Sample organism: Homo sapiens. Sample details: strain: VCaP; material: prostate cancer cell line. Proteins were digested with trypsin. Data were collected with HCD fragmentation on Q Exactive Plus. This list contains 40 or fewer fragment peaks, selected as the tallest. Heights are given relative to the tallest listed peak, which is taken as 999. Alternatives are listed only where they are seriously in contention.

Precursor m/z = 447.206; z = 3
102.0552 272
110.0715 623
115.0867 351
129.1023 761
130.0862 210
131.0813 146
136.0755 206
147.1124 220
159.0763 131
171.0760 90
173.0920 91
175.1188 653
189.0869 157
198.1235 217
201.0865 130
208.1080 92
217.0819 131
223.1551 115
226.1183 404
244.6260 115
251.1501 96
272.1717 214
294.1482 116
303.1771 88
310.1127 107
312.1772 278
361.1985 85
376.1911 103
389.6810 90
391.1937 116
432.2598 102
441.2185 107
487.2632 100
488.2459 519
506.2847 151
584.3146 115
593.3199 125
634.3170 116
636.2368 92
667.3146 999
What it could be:
1. ASESDAEIKDM[Oxidation]K [0.90]
Modified residues: oxidation on M11
Chemical formula: C53H90N14O24S
Share of listed intensity explained: 21%
Backbone bonds with an ion: 3 of 11
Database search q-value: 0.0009
Species: Homo sapiens
Order not shown by the fragments: A1-S2, E3-D10
Peak assignments: 102.0552 [imm E]; 129.1023 [y1-H2O]; 130.0862 [y1-NH3]; 131.0813 [a2]; 147.1124 [y1]; 159.0763 [b2]; 294.1482 [y2]